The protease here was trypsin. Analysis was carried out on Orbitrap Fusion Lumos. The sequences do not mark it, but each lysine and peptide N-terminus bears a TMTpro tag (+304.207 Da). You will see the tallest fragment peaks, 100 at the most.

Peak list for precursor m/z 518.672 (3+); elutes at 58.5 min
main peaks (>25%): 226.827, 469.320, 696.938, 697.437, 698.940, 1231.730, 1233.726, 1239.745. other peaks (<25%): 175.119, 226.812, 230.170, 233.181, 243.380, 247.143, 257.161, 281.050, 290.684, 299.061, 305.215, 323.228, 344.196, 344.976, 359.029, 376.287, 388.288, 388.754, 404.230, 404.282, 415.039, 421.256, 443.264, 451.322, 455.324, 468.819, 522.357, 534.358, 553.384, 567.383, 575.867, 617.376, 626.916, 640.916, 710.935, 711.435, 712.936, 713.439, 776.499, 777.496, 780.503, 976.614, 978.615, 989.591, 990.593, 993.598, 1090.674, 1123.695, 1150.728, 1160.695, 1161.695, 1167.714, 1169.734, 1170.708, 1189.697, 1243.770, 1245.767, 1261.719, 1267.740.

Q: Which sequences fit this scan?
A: VTKPVFVR
ID confidence: 95%

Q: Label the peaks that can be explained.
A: 175.119 = y1 +R, 421.256 = y3 +FV, 617.376 = y5 +PV, 1150.728 = y7 +TK, 575.867 = y7 2+, 404.282 = b1 +V, 469.320 = b3 2+ +TK, 567.383 = b5 2+ +PV, 640.916 = b6 2+ +F, 257.161 = y2-NH3, 404.230 = y3-NH3, 376.287 = a1, 305.215 = tag ion